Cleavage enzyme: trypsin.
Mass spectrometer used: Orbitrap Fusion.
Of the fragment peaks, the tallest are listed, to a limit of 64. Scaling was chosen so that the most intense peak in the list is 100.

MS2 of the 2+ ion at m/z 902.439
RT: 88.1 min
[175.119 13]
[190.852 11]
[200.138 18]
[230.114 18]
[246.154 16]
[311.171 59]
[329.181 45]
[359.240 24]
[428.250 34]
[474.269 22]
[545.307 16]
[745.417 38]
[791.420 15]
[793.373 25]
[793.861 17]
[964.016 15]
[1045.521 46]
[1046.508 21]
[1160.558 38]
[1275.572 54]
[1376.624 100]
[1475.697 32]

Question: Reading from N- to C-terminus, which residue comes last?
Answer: Arginine [R].

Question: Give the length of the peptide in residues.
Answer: Its length is 17 residues.

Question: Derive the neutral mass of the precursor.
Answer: M = (m/z − 1.00728) × 2 = 1802.863 Da.

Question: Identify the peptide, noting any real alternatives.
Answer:
1. VTQVTDDGNESLADLAR | confident

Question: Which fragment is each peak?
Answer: y1 175.119, y2 246.154, y3 359.240, y4 474.269, y5 545.307, y7 745.417, y10 1045.521, y11 1160.558, y12 1275.572, y13 1376.624, y14 1475.697, b3 329.181, b4 428.250, y15-18^2 793.373, y15-17^2 793.861, b3-18 311.171, int. TQ 230.114